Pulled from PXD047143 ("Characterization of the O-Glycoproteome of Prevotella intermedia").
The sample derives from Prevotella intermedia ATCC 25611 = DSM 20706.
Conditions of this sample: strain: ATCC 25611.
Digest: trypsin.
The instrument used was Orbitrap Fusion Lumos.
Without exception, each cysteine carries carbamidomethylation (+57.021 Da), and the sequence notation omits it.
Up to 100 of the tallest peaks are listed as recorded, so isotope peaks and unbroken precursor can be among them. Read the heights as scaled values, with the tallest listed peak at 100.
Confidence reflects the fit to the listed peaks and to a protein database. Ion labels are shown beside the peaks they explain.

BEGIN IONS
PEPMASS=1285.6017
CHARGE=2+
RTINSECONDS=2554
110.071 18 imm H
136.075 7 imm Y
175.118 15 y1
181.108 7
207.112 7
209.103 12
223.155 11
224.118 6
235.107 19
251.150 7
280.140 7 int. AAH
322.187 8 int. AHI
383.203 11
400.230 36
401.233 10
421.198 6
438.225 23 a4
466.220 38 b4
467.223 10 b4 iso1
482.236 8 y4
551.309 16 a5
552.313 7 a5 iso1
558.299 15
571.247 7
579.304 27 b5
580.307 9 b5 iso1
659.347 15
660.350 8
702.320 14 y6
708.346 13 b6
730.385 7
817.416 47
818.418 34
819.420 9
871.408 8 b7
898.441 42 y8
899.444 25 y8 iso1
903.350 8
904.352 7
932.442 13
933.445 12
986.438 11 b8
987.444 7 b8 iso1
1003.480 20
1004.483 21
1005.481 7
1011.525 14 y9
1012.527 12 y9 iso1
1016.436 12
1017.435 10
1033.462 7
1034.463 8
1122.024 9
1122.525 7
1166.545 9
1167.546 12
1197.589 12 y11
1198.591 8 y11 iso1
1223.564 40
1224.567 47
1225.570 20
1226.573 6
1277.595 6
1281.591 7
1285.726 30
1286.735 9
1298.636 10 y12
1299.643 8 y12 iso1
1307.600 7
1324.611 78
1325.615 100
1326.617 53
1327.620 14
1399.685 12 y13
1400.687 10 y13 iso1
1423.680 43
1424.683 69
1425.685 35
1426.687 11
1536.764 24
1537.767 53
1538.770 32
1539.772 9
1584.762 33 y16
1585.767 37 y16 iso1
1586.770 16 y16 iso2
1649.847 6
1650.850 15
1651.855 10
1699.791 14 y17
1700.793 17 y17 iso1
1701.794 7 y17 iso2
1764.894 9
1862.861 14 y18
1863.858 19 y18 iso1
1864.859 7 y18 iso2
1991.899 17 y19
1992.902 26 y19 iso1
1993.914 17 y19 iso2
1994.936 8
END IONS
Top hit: WAAHIEYN(deam)GGATTGELPVGYYGSR
How sure: 0.99
Modified residues: deamidation on N8
Molecular formula: C116H164N30O37
Precursor mass error: +0.6 ppm
Backbone bonds with an ion: 13 of 23
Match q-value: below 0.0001
Residues the ladder does not order: W1-H4, G9-A11, G14-E15, P17-V18, G19-Y20, Y21-S23